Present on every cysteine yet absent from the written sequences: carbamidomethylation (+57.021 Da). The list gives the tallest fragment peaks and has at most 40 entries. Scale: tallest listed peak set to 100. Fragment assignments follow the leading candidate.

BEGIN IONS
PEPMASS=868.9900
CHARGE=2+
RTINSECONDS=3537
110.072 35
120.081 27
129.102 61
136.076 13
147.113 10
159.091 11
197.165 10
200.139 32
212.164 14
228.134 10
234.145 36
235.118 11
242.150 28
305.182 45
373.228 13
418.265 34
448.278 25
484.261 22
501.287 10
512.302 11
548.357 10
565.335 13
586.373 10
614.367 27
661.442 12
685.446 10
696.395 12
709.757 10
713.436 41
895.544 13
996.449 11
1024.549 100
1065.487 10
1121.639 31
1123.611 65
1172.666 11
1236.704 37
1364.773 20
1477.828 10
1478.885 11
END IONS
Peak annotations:
120.081 Imm-F
129.102 y1-H2O
147.113 y1
234.145 y2
242.150 LQ internal
305.182 y3
373.228 b3
418.265 y4
484.261 y9^2+
501.287 b4
512.302 b10-H2O^2+
565.335 y5
586.373 a5
614.367 b5
685.446 a6
713.436 b6
1024.549 y10
1123.611 y11
1172.666 b11
1236.704 y12
1364.773 y13
1477.828 y14
Proposed sequence: KMLQLVGVTAMFIASK
Confidence in the match: 99%
Precursor mass error: -4.3 ppm
Bond coverage: 11 of 15
Protein match: G2/mitotic-specific cyclin-B1 (CCNB1, P14635)
Position in protein: 242-257
Protein's organism: Homo sapiens
Precursor neutral mass: 1735.965 Da
Residues the ladder does not order: K1-M2, V8-M11

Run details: The biological material was derived from Homo sapiens. The enzyme used for digestion was trypsin. Tandem mass spectra were obtained by HCD.